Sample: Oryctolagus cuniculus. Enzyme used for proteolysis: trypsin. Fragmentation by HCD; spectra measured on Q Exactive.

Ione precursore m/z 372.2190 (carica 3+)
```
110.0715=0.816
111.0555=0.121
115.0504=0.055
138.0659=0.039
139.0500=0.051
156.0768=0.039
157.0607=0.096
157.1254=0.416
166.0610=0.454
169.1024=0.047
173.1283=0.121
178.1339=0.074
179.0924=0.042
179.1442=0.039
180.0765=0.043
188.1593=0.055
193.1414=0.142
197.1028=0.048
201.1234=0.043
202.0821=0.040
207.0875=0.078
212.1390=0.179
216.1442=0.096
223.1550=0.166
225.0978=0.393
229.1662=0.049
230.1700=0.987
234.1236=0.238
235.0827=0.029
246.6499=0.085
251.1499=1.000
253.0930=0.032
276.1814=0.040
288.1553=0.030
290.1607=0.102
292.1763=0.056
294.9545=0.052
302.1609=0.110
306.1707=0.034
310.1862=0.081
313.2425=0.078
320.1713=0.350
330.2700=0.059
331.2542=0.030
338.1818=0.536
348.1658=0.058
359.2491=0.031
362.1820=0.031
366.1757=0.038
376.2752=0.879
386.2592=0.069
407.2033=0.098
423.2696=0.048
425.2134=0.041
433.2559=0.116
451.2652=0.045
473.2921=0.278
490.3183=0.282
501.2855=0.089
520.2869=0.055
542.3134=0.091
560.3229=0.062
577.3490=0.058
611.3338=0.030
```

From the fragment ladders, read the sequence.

Taking the precursor at m/z 372.2190 with its charge of 3+, we get a neutral mass of 1113.635 Da.

Here is the y series, read from the C-terminus and starting from water plus a proton (19.018):
y1 376.2752: +357.2574 = K(+229.16)
y2 490.3183: +114.0431 = N
y3 577.3490: +87.0307 = S
Last y ion to whole peptide (MH+): 537.29 = a stretch of undetermined residues

The b ions, taken from the N-terminus, build up from a proton (1.007):
b2 251.1499: +250.1426 = a gap (could be H + L/I, in either order)
b3 338.1818: +87.0319 = S
b4 451.2652: +113.0834 = L/I

The complement of y 577.3490 lies 87.04 from b 451.2652: S

What the steps support is (250.1426 Da)SLSSNK(tmt); they leave the rest open. L = Leu or Ile.

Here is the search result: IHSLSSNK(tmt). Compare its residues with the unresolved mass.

IH accounts for the 250.1426 gap (calc. 250.143).
Total: 1113.635 Da calculated, 1113.635 Da from the precursor.

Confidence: 99%
Peak identities:
110.0715: imm H
173.1283: int. SL-CO
197.1028: int. HS-CO
201.1234: int. SL
202.0821: int. SN
207.0875: int. HS-H2O
223.1550: a2
225.0978: int. HS
230.1700: cleaved tag
251.1499: b2
288.1553: int. SLS
310.1862: a3
320.1713: b3-H2O
338.1818: b3
359.2491: y1-NH3
376.2752: y1
423.2696: a4
425.2134: int. HSLS
433.2559: b4-H2O
451.2652: b4
473.2921: y2-NH3
490.3183: y2
501.2855: y7++
520.2869: b5-H2O
560.3229: y3-NH3
577.3490: y3